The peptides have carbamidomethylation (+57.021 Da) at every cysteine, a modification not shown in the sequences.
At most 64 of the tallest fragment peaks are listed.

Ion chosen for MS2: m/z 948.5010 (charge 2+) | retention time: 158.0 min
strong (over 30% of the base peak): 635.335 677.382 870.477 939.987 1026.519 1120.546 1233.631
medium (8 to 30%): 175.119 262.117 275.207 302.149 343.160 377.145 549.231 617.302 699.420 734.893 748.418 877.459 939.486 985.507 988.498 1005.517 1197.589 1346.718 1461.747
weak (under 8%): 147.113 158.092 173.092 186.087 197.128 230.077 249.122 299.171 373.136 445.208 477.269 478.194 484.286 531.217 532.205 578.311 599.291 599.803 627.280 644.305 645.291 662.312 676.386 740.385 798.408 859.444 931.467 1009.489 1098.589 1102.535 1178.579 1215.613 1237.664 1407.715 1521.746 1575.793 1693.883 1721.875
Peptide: NALEDVRLDGNPINLSR (very strong, 99%)
Matched intensity: 48% | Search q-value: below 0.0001 | Source protein: Epiphycan (epyc, B0S5X0) | Location: 679-695 | Observed mass: 1894.987 Da
Matched peaks:
  677.382 y12(2+)
  939.987 prec-NH3(2+)
  870.477 y8
  1026.519 b9
  1197.589 b11
  175.119 y1
  939.486 prec-H2O(2+)
  734.893 y13(2+)
  699.420 y6
  985.507 y9
  1098.589 y10
  599.291 b11(2+)
  299.171 b3
  186.087 b2
  1721.875 b16
  1009.489 b9-NH3
  1237.664 y11-NH3
  1407.715 b13
  484.286 internal DVRL
  158.092 a2
  1693.883 y15-NH3
  1521.746 b14
  798.408 b7
Apparently also in the isolation window: ATFNDILDQEIGTSDKK (2+, m/z 947.98): y1 147.113, b2 173.092, y2 275.207, y4 477.269, b5 549.231, y5 578.311, y6 635.335, b6 662.312, y7 748.418, y8 877.459, y9 1005.517, y10 1120.546, y11 1233.631, y12 1346.718, y13 1461.747, y14 1575.793

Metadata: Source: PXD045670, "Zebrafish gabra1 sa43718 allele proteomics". Sample organism: Danio rerio. The protease here was trypsin. The experiment used Q Exactive as its mass spectrometer.